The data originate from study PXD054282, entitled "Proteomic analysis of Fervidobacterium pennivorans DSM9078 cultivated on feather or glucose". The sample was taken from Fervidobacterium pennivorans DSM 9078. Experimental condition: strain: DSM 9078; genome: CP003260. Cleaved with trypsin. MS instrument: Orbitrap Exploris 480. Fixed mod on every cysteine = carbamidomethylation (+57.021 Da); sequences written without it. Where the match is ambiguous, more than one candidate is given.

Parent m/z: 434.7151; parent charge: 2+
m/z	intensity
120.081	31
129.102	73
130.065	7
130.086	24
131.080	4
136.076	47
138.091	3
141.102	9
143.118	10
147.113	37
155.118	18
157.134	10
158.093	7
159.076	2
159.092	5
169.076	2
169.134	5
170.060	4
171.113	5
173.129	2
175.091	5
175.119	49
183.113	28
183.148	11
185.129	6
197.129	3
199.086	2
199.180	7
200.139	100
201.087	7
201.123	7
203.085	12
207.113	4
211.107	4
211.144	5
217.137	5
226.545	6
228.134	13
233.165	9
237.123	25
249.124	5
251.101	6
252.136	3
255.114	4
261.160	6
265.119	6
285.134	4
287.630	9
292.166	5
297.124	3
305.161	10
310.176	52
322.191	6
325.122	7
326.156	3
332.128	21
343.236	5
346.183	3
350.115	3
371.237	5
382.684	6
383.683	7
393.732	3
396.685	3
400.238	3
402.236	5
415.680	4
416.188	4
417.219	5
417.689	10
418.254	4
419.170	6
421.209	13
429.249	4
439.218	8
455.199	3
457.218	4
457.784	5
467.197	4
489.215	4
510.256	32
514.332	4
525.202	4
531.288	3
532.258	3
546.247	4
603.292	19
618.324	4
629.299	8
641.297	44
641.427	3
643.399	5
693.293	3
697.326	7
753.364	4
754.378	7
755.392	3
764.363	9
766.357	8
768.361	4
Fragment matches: 147.113 (y1) | 310.176 (y2) | 439.218 (y3) | 510.256 (y4) | 641.297 (y5) | 754.378 (y6) | 228.134 (b2) | 129.102 (y1-H2O) | 130.086 (y1-NH3) | 292.166 (y2-H2O) | 421.209 (y3-H2O) | 211.107 (b2-NH3) | 200.139 (a2) | 332.128 (internal-MAE) | 136.076 (immonium Y)
Proposed peptide: NLMAEYK (confidence 99%)
Mods: none
Chemical formula: C38H61N9O12S
Cleavages seen: 6 of 6
Organism: Fervidobacterium pennivorans
Measured neutral mass: 867.416 Da
Peptide ends: one end was not made by the enzyme
Residues the ladder does not order: none